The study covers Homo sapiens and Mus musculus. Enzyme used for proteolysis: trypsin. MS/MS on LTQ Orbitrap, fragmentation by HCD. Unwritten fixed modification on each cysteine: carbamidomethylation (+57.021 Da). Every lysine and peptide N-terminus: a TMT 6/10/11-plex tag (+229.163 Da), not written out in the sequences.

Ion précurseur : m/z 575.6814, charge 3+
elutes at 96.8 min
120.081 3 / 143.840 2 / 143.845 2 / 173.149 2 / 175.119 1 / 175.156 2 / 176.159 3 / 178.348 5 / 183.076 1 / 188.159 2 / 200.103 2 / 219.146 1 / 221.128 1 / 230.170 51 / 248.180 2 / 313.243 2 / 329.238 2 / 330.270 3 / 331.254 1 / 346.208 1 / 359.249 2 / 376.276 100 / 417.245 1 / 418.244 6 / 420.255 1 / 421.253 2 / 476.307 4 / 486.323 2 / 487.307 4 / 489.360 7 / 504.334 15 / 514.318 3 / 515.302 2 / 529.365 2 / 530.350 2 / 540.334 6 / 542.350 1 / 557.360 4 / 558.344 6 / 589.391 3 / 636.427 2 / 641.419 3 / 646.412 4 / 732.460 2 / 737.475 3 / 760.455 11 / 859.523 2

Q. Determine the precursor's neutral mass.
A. 1724.022 Da [(m/z − 1.00728) × 3].

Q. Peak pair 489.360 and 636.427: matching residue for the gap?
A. Taking the difference yields 147.067, in agreement with phenylalanine (F), residue mass 147.068.

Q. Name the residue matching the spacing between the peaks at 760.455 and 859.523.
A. The distance between the peaks is 99.068, which fits the residue mass of valine (V), 99.068.

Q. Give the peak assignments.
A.
376.276	y1
489.360	y2
636.427	y3
737.475	y4
329.238	b1
476.307	b2
589.391	b3
646.412	b4
760.455	b5
859.523	b6
359.249	y1-NH3
732.460	a5
120.081	imm F
230.170	cleaved tag

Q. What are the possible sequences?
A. VFLGNVETFIK
Estimated confidence: 0.99

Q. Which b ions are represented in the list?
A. b1, b2, b3, b4, b5 and b6.

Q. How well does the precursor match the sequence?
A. The calculated m/z is 575.6832, so the error is -3.2 ppm.